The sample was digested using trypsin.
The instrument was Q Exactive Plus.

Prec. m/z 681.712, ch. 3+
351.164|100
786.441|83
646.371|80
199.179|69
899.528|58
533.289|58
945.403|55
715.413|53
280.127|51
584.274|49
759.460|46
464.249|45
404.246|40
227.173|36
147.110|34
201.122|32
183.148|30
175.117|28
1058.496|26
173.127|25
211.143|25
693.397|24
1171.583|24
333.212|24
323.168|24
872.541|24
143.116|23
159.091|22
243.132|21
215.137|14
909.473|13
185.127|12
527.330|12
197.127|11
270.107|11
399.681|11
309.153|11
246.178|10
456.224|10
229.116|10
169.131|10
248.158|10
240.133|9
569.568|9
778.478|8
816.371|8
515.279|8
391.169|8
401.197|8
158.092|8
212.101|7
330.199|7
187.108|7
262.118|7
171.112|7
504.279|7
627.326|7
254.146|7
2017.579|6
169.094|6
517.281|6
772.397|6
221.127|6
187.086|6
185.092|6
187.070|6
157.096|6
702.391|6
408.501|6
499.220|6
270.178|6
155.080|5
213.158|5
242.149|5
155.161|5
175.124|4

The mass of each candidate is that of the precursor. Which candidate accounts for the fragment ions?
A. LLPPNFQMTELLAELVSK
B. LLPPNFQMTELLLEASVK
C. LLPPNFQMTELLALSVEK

Best fit: B

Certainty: confident
Identified fragments:
147.110: y1
199.179: a2
227.173: b2
246.178: y2
309.153: int(PPN)
333.212: y3
401.197: int(LEAS)
404.246: y4
456.224: int(PPNF)
515.279: y5-H2O
533.289: y5
584.274: int(PPNFQ)
646.371: y6
759.460: y7
872.541: y8
1171.583: b10